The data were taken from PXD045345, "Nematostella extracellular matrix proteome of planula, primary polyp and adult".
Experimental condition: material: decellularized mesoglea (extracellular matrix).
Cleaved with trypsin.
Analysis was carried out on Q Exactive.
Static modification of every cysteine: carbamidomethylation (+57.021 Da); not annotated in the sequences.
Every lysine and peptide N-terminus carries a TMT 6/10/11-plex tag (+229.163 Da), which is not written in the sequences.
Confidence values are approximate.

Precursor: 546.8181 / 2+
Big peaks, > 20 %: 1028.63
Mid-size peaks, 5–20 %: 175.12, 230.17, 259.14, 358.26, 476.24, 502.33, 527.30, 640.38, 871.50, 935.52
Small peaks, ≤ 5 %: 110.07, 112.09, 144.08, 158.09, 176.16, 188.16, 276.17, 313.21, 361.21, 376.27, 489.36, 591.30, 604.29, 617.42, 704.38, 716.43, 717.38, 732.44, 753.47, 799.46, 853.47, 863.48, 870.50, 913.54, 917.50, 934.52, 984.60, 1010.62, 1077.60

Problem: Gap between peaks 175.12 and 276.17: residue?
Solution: Measured gap 101.05 versus residue mass 101.05: a match to threonine (T).

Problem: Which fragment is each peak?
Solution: 112.09 (immonium R-NH3), 158.09 (y1-NH3), 175.12 (y1), 230.17 (whole tag), 259.14 (y2-NH3), 276.17 (y2), 502.33 (y4), 527.30 (b3-CH4SO), 591.30 (b3), 640.38 (b4-CH4SO), 704.38 (b4), 716.43 (y6), 753.47 (b5-CH4SO), 799.46 (b5-H2O)

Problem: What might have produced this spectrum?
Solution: M[Oxidation]VDIITR 99%

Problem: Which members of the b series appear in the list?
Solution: b3 and b4.

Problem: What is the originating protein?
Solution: Small ribosomal subunit protein eS1 (v1g242621, A7S3J7), residues 167 to 173.

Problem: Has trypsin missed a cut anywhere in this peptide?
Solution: No site was missed.

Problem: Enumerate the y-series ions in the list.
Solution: y1, y2, y4 and y6.